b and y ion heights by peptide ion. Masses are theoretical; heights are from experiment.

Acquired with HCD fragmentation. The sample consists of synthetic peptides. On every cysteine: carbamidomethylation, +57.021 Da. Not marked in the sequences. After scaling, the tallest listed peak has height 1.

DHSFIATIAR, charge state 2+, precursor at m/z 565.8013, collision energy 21
```
175.1190 0.04 = y1
246.1561 0.03 = y2
253.0931 1.00 = b2
340.1252 0.24 = b3
359.2401 0.03 = y3
460.2878 0.09 = y4
487.1936 0.15 = b4
508.2878 0.26 = y9++
531.3250 0.30 = y5
600.2776 0.21 = b5
644.4090 0.28 = y6
671.3148 0.08 = b6
772.3624 0.03 = b7
791.4774 0.35 = y7
878.5094 0.99 = y8
956.4836 0.03 = b9
```

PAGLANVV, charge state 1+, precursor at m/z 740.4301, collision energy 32
```
169.0972 0.24 = b2
217.1547 0.06 = y2
226.1186 1.00 = b3
331.1976 0.02 = y3
339.2027 0.99 = b4
402.2347 0.02 = y4
410.2398 0.98 = b5
524.2827 0.94 = b6
572.3402 0.01 = y6
623.3511 0.87 = b7
643.3774 0.02 = y7
```

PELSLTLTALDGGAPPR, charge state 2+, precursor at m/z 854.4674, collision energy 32
```
175.1190 0.05 = y1
227.1026 1.00 = b2
272.1717 0.03 = y2
340.1867 0.51 = b3
369.2245 0.34 = y3
427.2187 0.27 = b4
440.2616 0.03 = y4
497.2831 0.04 = y5
540.3028 0.09 = b5
554.3045 0.77 = y6
641.3505 0.10 = b6
669.3315 0.23 = y7
754.4345 0.04 = b7
782.4155 0.28 = y8
853.4526 0.44 = y9
855.4822 0.02 = b8
954.5003 0.88 = y10
1067.5844 0.56 = y11
1168.6321 0.92 = y12
1281.7162 0.29 = y13
1368.7482 0.43 = y14
1481.8323 0.25 = y15
1610.8748 0.04 = y16
```

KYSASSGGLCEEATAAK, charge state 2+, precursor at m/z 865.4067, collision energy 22
```
147.1128 0.16 = y1
218.1499 0.36 = y2
289.1870 0.16 = y3
292.1656 0.34 = b2
379.1976 0.13 = b3
390.2347 0.11 = y4
450.2347 0.17 = b4
461.2718 0.20 = y5
537.2667 0.19 = b5
590.3144 0.18 = y6
624.2988 0.12 = b6
676.3115 0.10 = y14++
719.3570 0.10 = y7
719.8276 0.12 = y15++
721.3168 0.12 = b14++
756.8354 0.13 = b15++
792.3539 0.25 = b16++
801.3593 1.00 = y16++
851.4258 0.16 = b9
879.3876 0.31 = y8
1049.4932 0.21 = y10
1106.5146 0.38 = y11
1140.4990 0.15 = b11
1193.5466 0.35 = y12
1269.5416 0.16 = b12
1280.5787 0.36 = y13
1351.6158 0.19 = y14
1438.6478 0.61 = y15
1441.6263 0.11 = b14
1512.6635 0.22 = b15
1583.7006 0.20 = b16
1601.7112 0.34 = y16
```

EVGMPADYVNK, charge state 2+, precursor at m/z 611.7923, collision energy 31
```
147.1128 0.02 = y1
229.1183 0.09 = b2
261.1557 0.12 = y2
286.1397 0.33 = b3
360.2242 0.07 = y3
403.7058 0.24 = y7++
523.2875 0.11 = y4
547.2710 0.02 = y10++
638.3144 0.07 = y5
709.3515 0.08 = y6
806.4043 1.00 = y7
937.4448 0.03 = y8
994.4662 0.26 = y9
```

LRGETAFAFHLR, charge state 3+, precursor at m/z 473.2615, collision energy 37
```
175.1190 0.44 = y1
213.1346 0.32 = y3++
270.1924 0.06 = b2
286.6688 0.14 = y4++
288.2030 0.32 = y2
322.1874 0.07 = y5++
395.7216 0.03 = y6++
425.2619 0.64 = y3
456.2565 0.24 = b4
557.3042 0.39 = b5
572.3303 0.76 = y4
628.3413 1.00 = b6
643.3674 0.85 = y5
775.4097 0.34 = b7
790.4359 0.26 = y6
846.4468 0.19 = b8
861.4730 0.03 = y7
962.5207 0.06 = y8
993.5153 0.05 = b9
```

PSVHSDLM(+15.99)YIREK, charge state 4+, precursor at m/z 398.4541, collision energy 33
```
147.1128 0.21 = y1
185.0921 0.14 = b2
211.1133 0.41 = b4++
254.6293 0.07 = b5++
273.1739 0.05 = y4++
276.1554 0.07 = y2
284.1605 0.04 = b3
312.1428 0.66 = b6++
368.6848 0.24 = b7++
421.2194 0.13 = b4
428.2233 0.15 = y6++
432.2565 0.61 = y3
436.5519 0.25 = y10+++
442.2025 0.06 = b8++
482.2345 0.01 = b12+++
484.7653 0.18 = y7++
498.5854 0.04 = y12+++
542.2788 0.06 = y8++
545.3406 0.70 = y4
585.7948 0.13 = y9++
623.2784 0.24 = b6
654.3243 0.14 = y10++
708.4039 1.00 = y5
736.3624 0.14 = b7
855.4393 0.14 = y6
883.3978 0.04 = b8
968.5234 0.01 = y7
1170.5823 0.03 = y9
```

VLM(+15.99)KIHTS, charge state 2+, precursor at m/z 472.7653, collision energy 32
```
207.0975 0.42 = y2
213.1598 0.59 = b2
344.1565 0.54 = y3
366.6891 0.32 = y6++
420.2440 0.12 = b7++
423.2311 0.62 = y7++
457.2405 0.13 = y4
585.3355 0.44 = y5
732.3709 1.00 = y6
738.4331 0.14 = b6
845.4550 0.32 = y7
```

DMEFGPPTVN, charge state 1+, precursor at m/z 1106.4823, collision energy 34
```
133.0608 0.02 = y1
232.1292 0.03 = y2
247.0747 0.06 = b2
376.1173 0.07 = b3
430.2296 0.14 = y4
527.2824 1.00 = y5
580.2072 0.03 = b5
584.3038 0.08 = y6
677.2599 0.02 = b6
875.3604 0.01 = b8
```